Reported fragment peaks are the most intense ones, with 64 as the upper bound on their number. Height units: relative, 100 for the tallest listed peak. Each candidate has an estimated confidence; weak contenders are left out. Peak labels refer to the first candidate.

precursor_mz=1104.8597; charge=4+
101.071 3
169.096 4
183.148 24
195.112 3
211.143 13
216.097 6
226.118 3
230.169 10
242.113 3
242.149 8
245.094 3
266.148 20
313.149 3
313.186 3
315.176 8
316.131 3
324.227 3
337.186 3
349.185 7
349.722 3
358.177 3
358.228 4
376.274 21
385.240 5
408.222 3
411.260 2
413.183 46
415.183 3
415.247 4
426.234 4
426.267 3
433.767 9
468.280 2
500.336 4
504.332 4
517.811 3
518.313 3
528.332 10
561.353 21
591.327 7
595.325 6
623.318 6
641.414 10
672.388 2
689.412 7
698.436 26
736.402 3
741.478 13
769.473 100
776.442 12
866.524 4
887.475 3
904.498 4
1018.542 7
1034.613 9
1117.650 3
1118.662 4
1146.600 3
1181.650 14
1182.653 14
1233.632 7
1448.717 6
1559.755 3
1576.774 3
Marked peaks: [(376.274, "y1 +K[+229.1629]"), (504.332, "y2 +Q"), (561.353, "y3 +G"), (689.412, "y4 +Q"), (776.442, "y5 +S"), (904.498, "y6 +Q"), (1018.542, "y7 +N"), (1146.600, "y8 +Q"), (1233.632, "y9 +S"), (1448.717, "y11 +SQ"), (1576.774, "y12 +Q"), (358.228, "b1 +[+229.1629]-Q"), (415.247, "b2 +G"), (528.332, "b3 +L"), (641.414, "b4 +L"), (698.436, "b5 +G"), (769.473, "b6 +A"), (866.524, "b7 +P"), (1034.613, "b9 +PA"), (1181.650, "b10 +M[+15.9949]"), (672.388, "y4-NH3"), (887.475, "y6-NH3"), (1559.755, "y12-NH3"), (1117.650, "b10-CH4SO"), (500.336, "a3"), (741.478, "a6"), (169.096, "internal-AP"), (183.148, "internal-PL-CO"), (195.112, "internal-PP"), (211.143, "internal-PL"), (216.097, "internal-QS"), (226.118, "internal-GAP"), (242.113, "internal-SGP"), (242.149, "internal-LQ"), (245.094, "internal-M[+15.9949]P"), (266.148, "internal-APP"), (313.149, "internal-SGPA"), (313.186, "internal-QLA"), (316.131, "internal-PAM[+15.9949]"), (324.227, "internal-PLL"), (337.186, "internal-APPA"), (358.177, "internal-M[+15.9949]PL"), (411.260, "internal-PLLS"), (413.183, "internal-PPAM[+15.9949]"), (426.267, "internal-ALLQ"), (468.280, "internal-PLLSG"), (623.318, "internal-PPAM[+15.9949]PL"), (101.071, "immonium Q"), (230.169, "cleaved tag"), (1118.662, "b10-CH4SO 13C"), (1182.653, "b10 13C")]
Call: [+229.1629]-QGLLGAPPAM[+15.9949]PLLSGPALSTALLQLALQSQSQNQSQGQK[+229.1629]
Estimated probability: 0.99
Other candidates: none found
PTMs: a TMT 6/10/11-plex tag on the N-terminus, oxidation on M10 and a TMT 6/10/11-plex tag on K39 | Formula: C187[13C]8H329N51[15N]2O60S | Theoretical neutral mass: 4415.4252 Da | Mass error: -3.5 ppm | Intensity explained: 89% | Bonds covered: 20 of 38 | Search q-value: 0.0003 | Neutral mass: 4415.410 Da | Residues whose order the peaks leave open: P8-A9, P11-L27, S29-Q30

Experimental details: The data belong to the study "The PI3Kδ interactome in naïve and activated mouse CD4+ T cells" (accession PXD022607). Sampled organism(s): Mus musculus. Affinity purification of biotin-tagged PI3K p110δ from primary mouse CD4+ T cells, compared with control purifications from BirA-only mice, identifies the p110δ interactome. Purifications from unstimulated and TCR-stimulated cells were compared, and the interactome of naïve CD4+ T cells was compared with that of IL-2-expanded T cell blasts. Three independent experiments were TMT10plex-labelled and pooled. The sample: material: CD4+ T cell blasts; extract: streptavidin affinity purification; mixed: p110δ-AviTag vs control pull-down, unstimulated vs TCR-stimulated. The peptides result from digestion with trypsin. Mass spectrometer: Q Exactive Plus. Fragmentation method: HCD.